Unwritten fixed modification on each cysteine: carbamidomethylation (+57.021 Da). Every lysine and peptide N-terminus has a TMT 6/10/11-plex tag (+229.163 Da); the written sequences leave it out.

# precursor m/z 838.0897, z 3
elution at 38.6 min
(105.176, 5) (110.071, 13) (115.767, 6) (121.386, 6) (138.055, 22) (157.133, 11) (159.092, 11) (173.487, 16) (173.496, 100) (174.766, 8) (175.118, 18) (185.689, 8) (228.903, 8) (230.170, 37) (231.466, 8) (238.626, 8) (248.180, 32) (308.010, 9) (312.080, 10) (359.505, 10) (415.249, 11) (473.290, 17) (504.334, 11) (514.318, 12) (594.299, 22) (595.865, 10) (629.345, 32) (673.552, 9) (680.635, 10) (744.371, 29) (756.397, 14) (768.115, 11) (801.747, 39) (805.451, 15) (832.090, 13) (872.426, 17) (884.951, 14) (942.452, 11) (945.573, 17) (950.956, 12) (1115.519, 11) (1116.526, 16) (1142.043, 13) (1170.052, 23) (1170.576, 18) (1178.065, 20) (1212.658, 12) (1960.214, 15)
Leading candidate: GAGVDDQENWHEGKENIR (prob. 0.99)
Elemental formula: C101[13C]8H168N30[15N]2O36
Cleavages seen: 9 of 17
Measured neutral mass: 2511.247 Da
Order not shown by the fragments: G1-G3, W10-E12, G13-I17
Fragment annotation: 230.170 is whole tag, 629.345 is b5+, 744.371 is b6+, 175.118 is y1+, 945.573 is y6+, 473.290 is y6++, 872.426 is b7+, 884.951 is y12++, 756.397 is y10++, 832.090 is precursor-H2O+++, 110.071 is H immonium, 514.318 is b4+, 942.452 is y13++, 1115.519 is b9+, 415.249 is b3+, 159.092 is W immonium

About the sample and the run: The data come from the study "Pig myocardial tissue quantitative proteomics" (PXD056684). Organism of origin: Sus scrofa domesticus. Sample details: strain: Large White; material: myocardial tissue. Proteins were proteolysed with trypsin. These are HCD spectra acquired on Orbitrap Fusion.